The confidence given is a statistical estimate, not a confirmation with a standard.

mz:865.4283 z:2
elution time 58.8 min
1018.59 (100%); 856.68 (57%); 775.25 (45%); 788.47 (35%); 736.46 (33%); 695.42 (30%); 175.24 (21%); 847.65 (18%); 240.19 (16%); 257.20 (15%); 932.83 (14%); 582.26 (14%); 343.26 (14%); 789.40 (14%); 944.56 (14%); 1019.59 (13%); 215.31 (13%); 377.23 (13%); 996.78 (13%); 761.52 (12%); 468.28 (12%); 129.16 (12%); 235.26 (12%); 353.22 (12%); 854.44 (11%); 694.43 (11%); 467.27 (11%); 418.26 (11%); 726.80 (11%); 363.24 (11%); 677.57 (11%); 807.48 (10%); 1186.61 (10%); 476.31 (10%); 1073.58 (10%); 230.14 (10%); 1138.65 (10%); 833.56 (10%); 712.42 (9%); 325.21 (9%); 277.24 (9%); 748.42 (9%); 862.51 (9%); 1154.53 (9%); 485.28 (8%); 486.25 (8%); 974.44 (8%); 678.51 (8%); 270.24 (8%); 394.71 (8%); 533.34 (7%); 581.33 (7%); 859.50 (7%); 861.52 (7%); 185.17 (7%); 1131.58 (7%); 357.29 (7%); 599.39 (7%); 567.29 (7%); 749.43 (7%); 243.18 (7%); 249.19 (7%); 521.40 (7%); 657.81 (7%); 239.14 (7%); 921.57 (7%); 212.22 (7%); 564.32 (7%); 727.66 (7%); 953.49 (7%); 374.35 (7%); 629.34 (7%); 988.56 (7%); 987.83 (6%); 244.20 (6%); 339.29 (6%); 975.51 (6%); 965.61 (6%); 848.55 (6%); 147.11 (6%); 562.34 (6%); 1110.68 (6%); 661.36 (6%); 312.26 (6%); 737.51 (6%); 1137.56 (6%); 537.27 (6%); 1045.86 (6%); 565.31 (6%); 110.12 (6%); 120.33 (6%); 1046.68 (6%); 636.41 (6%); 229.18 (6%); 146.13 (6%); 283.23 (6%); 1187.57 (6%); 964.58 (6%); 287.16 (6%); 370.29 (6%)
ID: QQLDNLPNAPYVSDR
Confidence: 99%
Modified residues: none
Calculated monoisotopic mass: 1728.8431 Da
Share of listed intensity explained: 40%
Bonds covered: 11 of 14
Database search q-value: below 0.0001
Precursor neutral mass: 1728.842 Da
Order taken from the database: P10-Y11, S13-D14
Peak identities: 175.24 -> y1 | 229.18 -> a2 | 239.14 -> b2-H2O | 240.19 -> b2-NH3 | 257.20 -> b2 | 353.22 -> b3-NH3 | 370.29 -> b3 | 377.23 -> y3 | 467.27 -> b4-H2O | 468.28 -> b4-NH3 | 476.31 -> y4 | 485.28 -> b4 | 581.33 -> b5-H2O | 582.26 -> b5-NH3 | 599.39 -> b5 | 694.43 -> b6-H2O | 695.42 -> b6-NH3 | 712.42 -> b6 | 736.46 -> y6 | 807.48 -> y7 | 856.68 -> p-H2O++ | 921.57 -> y8 | 1018.59 -> y9 | 1019.59 -> y9 13C | 1073.58 -> b10-H2O | 1131.58 -> y10

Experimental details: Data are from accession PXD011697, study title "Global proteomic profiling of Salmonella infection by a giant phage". Sample conditions: organism: Salmonella enterica serovar Typhimurium; material: cells; medium: M9CA medium with glucose. Cleaved with trypsin. Instrument = Orbitrap Fusion Lumos. Fragment masses are of low resolution, good to about 0.5 m/z.